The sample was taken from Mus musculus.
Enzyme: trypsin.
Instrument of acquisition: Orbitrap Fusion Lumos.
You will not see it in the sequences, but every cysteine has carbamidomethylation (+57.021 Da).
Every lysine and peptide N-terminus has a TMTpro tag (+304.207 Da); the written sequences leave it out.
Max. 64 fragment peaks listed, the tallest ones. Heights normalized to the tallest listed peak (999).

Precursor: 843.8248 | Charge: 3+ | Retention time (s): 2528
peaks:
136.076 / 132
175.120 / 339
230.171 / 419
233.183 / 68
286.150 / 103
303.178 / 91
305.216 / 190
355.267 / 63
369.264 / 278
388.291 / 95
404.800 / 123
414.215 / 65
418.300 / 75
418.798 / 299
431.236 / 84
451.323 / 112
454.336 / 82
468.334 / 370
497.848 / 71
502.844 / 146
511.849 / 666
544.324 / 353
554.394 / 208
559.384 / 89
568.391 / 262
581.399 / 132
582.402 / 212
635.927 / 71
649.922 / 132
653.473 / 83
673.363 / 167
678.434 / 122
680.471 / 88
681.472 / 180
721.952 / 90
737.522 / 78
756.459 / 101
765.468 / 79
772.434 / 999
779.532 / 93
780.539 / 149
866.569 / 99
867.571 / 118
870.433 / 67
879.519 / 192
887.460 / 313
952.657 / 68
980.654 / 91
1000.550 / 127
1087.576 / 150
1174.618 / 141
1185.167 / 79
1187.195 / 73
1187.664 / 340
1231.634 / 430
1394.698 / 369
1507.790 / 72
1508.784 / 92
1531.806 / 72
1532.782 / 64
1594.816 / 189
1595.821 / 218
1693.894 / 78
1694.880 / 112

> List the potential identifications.
- KVVSIYGSSIDVELQQR: very strong, 99%

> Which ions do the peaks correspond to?
136.076 is Y immonium, 175.120 is y1+, 286.150 is y2-NH3+, 303.178 is y2+, 305.216 is tag ion, 369.264 is b1++, 414.215 is y3-NH3+, 418.798 is b2++, 431.236 is y3+, 468.334 is b3++, 502.844 is b4-H2O++, 511.849 is b4++, 544.324 is y4+, 559.384 is b5-H2O++, 568.391 is b5++, 649.922 is b6++, 673.363 is y5+, 678.434 is b7++, 721.952 is b8++, 737.522 is b1+, 756.459 is b9-H2O++, 765.468 is b9++, 772.434 is y6+, 870.433 is y7-NH3+, 879.519 is b11++, 887.460 is y7+, 1000.550 is y8+, 1087.576 is y9+, 1174.618 is y10+, 1231.634 is y11+, 1394.698 is y12+, 1507.790 is y13+, 1508.784 is y13+ isotope, 1594.816 is y14+, 1595.821 is y14+ isotope, 1693.894 is y15+

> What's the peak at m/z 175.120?
Peak m/z 175.120 -> y1+: the last residue (R), charge 1+.

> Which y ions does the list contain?
y1, y2, y3, y4, y5, y6, y7, y8, y9, y10, y11, y12, y13, y14 and y15.

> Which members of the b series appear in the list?
b1, b2, b3, b4, b5, b6, b7, b8, b9 and b11.